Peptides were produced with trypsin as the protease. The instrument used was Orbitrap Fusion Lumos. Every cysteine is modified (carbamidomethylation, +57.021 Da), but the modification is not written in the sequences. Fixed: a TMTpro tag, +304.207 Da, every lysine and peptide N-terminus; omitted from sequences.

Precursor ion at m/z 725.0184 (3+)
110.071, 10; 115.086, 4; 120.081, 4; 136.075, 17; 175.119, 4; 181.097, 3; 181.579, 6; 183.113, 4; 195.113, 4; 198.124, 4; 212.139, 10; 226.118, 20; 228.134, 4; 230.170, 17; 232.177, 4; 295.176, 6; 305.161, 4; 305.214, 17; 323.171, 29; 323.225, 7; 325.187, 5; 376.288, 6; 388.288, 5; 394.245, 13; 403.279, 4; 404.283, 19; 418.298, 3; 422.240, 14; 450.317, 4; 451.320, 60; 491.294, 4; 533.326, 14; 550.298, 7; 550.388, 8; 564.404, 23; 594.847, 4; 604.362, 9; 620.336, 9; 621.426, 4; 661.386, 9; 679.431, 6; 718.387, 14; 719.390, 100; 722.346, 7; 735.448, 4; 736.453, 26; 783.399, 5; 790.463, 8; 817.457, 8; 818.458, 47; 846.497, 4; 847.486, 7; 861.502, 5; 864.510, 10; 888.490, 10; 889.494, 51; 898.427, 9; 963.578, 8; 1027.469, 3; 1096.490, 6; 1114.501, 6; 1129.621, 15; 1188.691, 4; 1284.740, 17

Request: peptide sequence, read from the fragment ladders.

Precursor m/z 725.0184, charge 3+, neutral mass 2172.033 Da.

Take water plus a proton (19.018) as the start and read the y series from the C-terminus:
y1 451.320: +432.302 = K(+304.21)
y2 550.388: +99.068 = V
y3 621.426: +71.038 = A
y4 736.453: +115.027 = D
From the last y ion to the intact peptide (MH+): 1436.59 = residues left unassigned

b series, read from the N-terminus, beginning at a proton (1.007):
b1 491.294: +490.287 = W with the terminal +304.21
b2 620.336: +129.042 = E
b3 783.399: +163.063 = Y
b4 898.427: +115.028 = D
b5 1027.469: +129.042 = E
b6 1114.501: +87.032 = S

From b 1114.501, y 736.453 and the neutral mass: 323.09 = maybe C(+57.02) + Y; order not shown

Putting the steps together: WEYDES[323.09 Da]DAVK. This is not a full sequence.

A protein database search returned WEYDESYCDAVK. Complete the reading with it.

The gap of 323.09 is YC(cam), calculated 323.094.
Calculated mass 2172.033 Da; observed 2172.033 Da.

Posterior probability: 0.99
Identified fragments:
136.075 immonium Y
305.214 tag ion
451.320 y1
491.294 b1
550.388 y2
620.336 b2
621.426 y3
736.453 y4
783.399 b3
898.427 b4
1027.469 b5
1096.490 b6-18
1114.501 b6
Another precursor seems to contribute: VEADVAPPQVQGDLK [z=3] - b2 533.326, y2 564.404, b3 604.362, y3 679.431, b4 719.390, b5 818.458, y5 864.510, b6 889.494, y6 963.578, y8 1188.691